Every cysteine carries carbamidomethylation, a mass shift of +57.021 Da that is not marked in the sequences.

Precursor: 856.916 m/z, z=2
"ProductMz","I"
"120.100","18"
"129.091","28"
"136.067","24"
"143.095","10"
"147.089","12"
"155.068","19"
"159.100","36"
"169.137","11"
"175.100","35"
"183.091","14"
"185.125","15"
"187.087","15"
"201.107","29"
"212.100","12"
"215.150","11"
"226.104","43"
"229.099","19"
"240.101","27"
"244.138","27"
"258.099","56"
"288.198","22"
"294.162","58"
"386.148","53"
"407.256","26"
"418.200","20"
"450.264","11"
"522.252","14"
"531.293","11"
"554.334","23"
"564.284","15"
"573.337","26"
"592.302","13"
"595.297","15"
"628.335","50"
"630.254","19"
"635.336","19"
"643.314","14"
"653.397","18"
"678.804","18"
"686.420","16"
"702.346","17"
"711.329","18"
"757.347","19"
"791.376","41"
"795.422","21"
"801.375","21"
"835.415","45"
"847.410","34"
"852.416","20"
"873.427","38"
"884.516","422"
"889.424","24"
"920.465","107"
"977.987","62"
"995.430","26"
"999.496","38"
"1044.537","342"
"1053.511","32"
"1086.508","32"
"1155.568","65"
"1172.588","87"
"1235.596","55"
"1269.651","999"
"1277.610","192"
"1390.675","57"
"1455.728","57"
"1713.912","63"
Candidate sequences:
1. EQWPQCPTIK[+27.9949]EIR - highly likely, 90%
Elemental formula: C75H117N21O23S | Theoretical neutral mass: 1711.8352 Da | Matched intensity: 55% | Backbone bonds with an ion: 8 of 12 | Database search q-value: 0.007 | From protein: Cathepsin B (CTSB, P07858) | Position in protein: 88-100 | Neutral mass: 1711.817 Da | Residues the ladder does not order: E1-Q2, P7-T8, K10-E11, I12-R13
Explained peaks:
* 240.101 = b2-H2O
* 288.198 = y2
* 386.148 = internal PQC
* 573.337 = y4
* 635.336 = y10^2
* 686.420 = y5
* 884.516 = y7
* 1044.537 = y8
* 1155.568 = y9-NH3
* 1172.588 = y9
* 1269.651 = y10
* 1455.728 = y11

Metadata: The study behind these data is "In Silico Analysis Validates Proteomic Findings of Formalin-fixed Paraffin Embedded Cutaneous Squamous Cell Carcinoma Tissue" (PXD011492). Taxon: Homo sapiens. Laser-capture microdissected FFPE tissue was extracted in RapiGest/TEAB with heat, reduced with TCEP, alkylated with iodoacetamide, digested with trypsin and desalted on Oasis HLB. Label-free LC-MS/MS was run on an LTQ Orbitrap. Conditions of this sample: material: skin tissue, formalin-fixed paraffin-embedded, laser-capture microdissected; clinical group: cutaneous squamous cell carcinoma tumor. Protein cleavage by trypsin. Acquired on LTQ Orbitrap.